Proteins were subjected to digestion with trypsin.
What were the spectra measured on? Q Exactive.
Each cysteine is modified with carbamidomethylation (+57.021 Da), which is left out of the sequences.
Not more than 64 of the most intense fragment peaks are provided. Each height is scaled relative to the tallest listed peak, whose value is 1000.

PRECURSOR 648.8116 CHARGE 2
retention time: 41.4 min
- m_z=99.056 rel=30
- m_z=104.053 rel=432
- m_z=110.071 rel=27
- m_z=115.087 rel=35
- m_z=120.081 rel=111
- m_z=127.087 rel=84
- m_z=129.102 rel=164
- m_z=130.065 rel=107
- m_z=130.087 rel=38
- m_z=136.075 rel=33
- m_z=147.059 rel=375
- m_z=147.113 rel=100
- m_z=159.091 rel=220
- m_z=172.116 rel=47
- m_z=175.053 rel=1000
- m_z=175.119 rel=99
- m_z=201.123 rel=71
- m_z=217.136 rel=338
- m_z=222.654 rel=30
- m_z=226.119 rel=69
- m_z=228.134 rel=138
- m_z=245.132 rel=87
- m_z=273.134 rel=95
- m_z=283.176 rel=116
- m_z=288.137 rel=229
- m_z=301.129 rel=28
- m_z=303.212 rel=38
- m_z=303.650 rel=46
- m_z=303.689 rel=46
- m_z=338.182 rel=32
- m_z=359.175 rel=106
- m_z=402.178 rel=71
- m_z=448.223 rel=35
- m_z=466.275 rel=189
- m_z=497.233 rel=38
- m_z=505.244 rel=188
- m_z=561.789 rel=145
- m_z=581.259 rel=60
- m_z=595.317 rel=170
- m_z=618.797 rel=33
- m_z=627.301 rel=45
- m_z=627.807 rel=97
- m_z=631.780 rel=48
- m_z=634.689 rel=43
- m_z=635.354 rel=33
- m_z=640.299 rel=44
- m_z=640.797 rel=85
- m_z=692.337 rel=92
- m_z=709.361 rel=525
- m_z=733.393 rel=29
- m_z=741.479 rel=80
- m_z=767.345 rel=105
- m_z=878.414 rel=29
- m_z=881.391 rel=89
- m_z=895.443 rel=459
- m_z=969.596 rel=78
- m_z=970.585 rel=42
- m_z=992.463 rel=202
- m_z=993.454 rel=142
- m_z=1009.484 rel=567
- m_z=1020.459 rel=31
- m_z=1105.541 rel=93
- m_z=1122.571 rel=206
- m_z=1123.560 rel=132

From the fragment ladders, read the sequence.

For precursor m/z 648.8116 and charge 2+: neutral mass 1295.609 Da.

Start at 19.018 (water plus a proton) and follow the y series from the C-terminus:
y1 147.113: +128.095 = K
y2 303.212: +156.099 = R
y3 466.275: +163.063 = Y
y4 595.317: +129.042 = E
y5 709.361: +114.044 = N
y6 895.443: +186.082 = W
y7 1009.484: +114.041 = N
y8 1122.571: +113.087 = L/I
The gap from the last y ion to the whole peptide (MH+) is 174.04, which corresponds to a gap consistent with S + S

b ions, from the N-terminus, starting at a proton (1.007):
b? 175.053: +174.046 = a gap consistent with S + S
b? 288.137: +113.084 = L/I
b? 402.178: +114.041 = N

Putting the steps together: <174.046>LNWNEYRK. This is not a full sequence. Each L may be isoleucine.

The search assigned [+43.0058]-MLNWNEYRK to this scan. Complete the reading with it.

174.046 = [+43.0058]-M (calculated 174.046)
Whole peptide: calculated 1295.608 Da, measured 1295.609.

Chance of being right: 90%
Peaks accounted for: 175.053 = b1; 1009.484 = y7; 709.361 = y5; 895.443 = y6; 104.053 = imm M; 147.059 = a1; 288.137 = b2; 159.091 = imm W; 1122.571 = y8; 992.463 = y7-NH3; 466.275 = y3; 505.244 = y7++; 595.317 = y4; 129.102 = y1-H2O; 561.789 = y8++; 228.134 = internal-LN; 147.113 = y1; 273.134 = internal-NW-CO; 1105.541 = y8-NH3; 692.337 = y5-NH3; 402.178 = b3; 640.299 = prec-NH3++; 130.087 = y1-NH3; 303.212 = y2; 448.223 = y6++; 136.075 = imm Y; 878.414 = y6-NH3; 301.129 = internal-NW